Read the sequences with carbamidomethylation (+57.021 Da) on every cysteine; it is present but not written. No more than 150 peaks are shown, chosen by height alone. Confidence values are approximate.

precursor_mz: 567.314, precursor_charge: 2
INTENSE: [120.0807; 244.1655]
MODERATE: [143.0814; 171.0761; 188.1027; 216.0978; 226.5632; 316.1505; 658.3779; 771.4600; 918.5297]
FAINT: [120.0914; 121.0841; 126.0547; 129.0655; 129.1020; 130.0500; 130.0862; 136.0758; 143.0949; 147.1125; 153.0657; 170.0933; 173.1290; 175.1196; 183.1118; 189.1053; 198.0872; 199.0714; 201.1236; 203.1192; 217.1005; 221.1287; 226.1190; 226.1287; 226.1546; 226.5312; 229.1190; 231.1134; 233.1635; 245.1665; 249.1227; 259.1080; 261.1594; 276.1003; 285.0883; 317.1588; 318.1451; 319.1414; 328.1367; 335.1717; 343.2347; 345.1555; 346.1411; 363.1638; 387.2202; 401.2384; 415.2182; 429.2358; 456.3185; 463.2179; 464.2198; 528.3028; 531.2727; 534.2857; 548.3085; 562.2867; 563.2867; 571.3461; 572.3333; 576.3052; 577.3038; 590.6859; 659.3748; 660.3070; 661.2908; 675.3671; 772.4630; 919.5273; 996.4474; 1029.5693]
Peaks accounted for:
ion	m/z
y1	147.11
y2	244.17
y3	343.23
y4	456.32
y5	571.35
y6	658.38
y7	771.46
y8	918.53
b2	216.10
b3	363.16
y1-H2O	129.10
y1-NH3	130.09
y2-H2O	226.15
b2-H2O	198.09
b2-NH3	199.07
b3-H2O	345.16
b3-NH3	346.14
a2	188.10
a3	335.17
int(IS-CO)	173.13
int(IS-H2O)	183.11
int(IS)	201.12
int(TF-CO)	221.13
int(DI)	229.12
int(TF-H2O)	231.11
int(FI-CO)	233.16
int(TF)	249.12
int(FI)	261.16
int(ISD)	316.15
int(SDIV)	415.22
int(ISDI)	429.24
int(FISD)	463.22
immonium F	120.08
immonium F M+1	121.08
a2 M+1	189.11
b2 M+1	217.10
y2 M+1	245.17
int(FISD) M+1	464.22
y7 M+1	772.46
y8 M+1	919.53
Likeliest peptide: NTFISDIVPK (0.99)
Elemental formula: C52H84N12O16
Intensity explained: 73%
Bonds covered: 8 of 9
Stretches of unproven order: N1-T2

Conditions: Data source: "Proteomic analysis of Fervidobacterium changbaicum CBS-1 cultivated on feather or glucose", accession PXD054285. Sample from Fervidobacterium changbaicum. Recorded for this sample: strain: CBS-1; genome: CP026721. Digested with trypsin. Instrument used: Orbitrap Exploris 480.